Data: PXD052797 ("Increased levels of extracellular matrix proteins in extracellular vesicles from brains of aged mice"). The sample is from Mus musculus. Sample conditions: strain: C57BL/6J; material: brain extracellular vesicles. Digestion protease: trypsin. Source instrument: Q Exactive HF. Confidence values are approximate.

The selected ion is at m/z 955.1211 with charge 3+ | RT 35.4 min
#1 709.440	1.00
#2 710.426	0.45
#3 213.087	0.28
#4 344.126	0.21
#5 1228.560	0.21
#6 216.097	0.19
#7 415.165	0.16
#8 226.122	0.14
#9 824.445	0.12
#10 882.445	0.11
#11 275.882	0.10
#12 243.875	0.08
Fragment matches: 709.440 y(6), 1228.560 y(10), 216.097 b(2) +SQ, 213.087 int PD, 344.126 int PDM, 415.165 int PDMA
Putative peptide: SQPDMAIM[Oxidation]AVNSFVKDC[Carbamidomethyl]EDPNPLIR
Estimated confidence: 0.30
Runners-up: SQPDM[Oxidation]AIMAVNSFVKDC[Carbamidomethyl]EDPNPLIR, probability 0.30
Too few site-determining ions to place the modification firmly.